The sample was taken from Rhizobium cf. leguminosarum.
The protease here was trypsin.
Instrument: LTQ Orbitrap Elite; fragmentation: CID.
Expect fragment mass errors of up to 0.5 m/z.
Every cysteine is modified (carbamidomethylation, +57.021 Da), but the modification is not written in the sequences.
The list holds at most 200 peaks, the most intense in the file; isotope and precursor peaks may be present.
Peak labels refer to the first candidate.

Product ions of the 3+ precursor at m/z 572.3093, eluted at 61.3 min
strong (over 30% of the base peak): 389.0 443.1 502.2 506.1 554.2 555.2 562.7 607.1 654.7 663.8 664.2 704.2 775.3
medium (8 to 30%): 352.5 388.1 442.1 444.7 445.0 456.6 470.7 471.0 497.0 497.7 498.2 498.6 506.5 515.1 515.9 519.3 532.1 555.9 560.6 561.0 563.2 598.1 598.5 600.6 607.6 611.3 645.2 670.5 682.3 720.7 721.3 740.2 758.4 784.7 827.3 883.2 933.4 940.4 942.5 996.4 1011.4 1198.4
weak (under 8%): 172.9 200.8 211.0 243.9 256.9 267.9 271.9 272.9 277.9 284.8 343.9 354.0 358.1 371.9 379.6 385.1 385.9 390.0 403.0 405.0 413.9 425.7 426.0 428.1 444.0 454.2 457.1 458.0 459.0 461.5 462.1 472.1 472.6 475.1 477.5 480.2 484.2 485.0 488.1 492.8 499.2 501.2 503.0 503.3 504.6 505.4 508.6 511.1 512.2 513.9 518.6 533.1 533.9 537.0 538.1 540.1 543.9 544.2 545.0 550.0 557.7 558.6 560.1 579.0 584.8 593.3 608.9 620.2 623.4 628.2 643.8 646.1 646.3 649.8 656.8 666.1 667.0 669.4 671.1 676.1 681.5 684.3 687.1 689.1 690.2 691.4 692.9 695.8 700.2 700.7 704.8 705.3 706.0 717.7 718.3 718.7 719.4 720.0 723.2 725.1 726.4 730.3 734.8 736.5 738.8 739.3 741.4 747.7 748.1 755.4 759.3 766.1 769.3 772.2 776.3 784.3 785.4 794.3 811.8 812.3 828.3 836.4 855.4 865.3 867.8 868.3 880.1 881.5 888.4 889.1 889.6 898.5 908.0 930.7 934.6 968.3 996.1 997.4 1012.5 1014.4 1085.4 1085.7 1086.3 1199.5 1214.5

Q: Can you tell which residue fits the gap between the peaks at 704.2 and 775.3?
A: The residue mass of alanine (A) is 71.0, which matches the gap of 71.1.

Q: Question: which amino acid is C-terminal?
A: The residue is lysine (K).

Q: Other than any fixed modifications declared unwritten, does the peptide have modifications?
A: No, none to report.

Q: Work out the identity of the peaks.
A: y3+ +NQK 389.0, y4+ +L 502.2, y6+ +MA 704.2, y7+ +A 775.3, y7++ 388.1, y8+ +I 888.4, y8++ 445.0, b4+ 442.1, b9+ 827.3, b10+ +I 940.4, b10++ 470.7, b11+ +A 1011.4, b11++ 506.1, b13++ +MA 607.1, b14++ +L 663.8, b15++ +N 720.7, b7-NH3+ 682.3, b12-H2O++ 562.7, b11-NH3++ or b11-H2O++ 497.7, b16++ or y16-H2O++ 784.7, y3+ iso1 390.0, y4+ iso1 503.0, y7+ iso1 776.3, b9+ iso1 828.3, b11+ iso1 1012.5

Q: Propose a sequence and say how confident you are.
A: KTPDLSGGAIAMALNQK
Estimated confidence: 99%

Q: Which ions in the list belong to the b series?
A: b4, b9, b10, b11, b13, b14 and b15.

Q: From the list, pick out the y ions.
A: y3, y4, y6, y7 and y8.